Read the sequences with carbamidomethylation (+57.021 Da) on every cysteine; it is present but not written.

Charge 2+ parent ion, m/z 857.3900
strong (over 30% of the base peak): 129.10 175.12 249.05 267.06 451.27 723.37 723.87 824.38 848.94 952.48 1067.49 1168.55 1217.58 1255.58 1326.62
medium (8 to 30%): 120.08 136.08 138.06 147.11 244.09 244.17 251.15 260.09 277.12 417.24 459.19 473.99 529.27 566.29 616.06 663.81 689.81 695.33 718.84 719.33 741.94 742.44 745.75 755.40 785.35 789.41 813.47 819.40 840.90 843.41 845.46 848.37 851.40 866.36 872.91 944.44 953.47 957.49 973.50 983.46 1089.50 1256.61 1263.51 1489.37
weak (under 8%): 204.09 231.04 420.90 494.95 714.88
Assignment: SGDQASTDKEEDYIR (highly likely, 90%)
Modified residues: none | Error: +9.6 ppm | Protein: Ribonuclease H2 subunit B (RNASEH2B, Q5TBB1) | Location: 196-210 | Protein's organism: Homo sapiens | Measured neutral mass: 1712.765 Da
Peak labels: 175.12 y1; 451.27 y3; 566.29 y4; 695.33 y5; 824.38 y6; 952.48 y7; 1067.49 y8; 1168.55 y9; 1255.58 y10; 1326.62 y11; 663.81 y11 2+; 785.35 y13 2+; 260.09 b3; 459.19 b5; 1263.51 b12; 718.84 y12-H2O 2+; 719.33 y12-NH3 2+; 848.37 p-H2O 2+; 244.09 DQ internal; 136.08 immonium Y

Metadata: The analysed material came from Homo sapiens. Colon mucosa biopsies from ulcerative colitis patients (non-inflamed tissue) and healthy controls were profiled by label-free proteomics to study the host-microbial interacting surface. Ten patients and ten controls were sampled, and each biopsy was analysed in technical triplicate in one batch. Experimental condition: material: colon mucosa biopsy (sigmoid); clinical group: ulcerative colitis (non-inflamed tissue); method: nanoLC C18, Q Exactive Plus, positive DDA, label-free. The peptide ions were fragmented by HCD.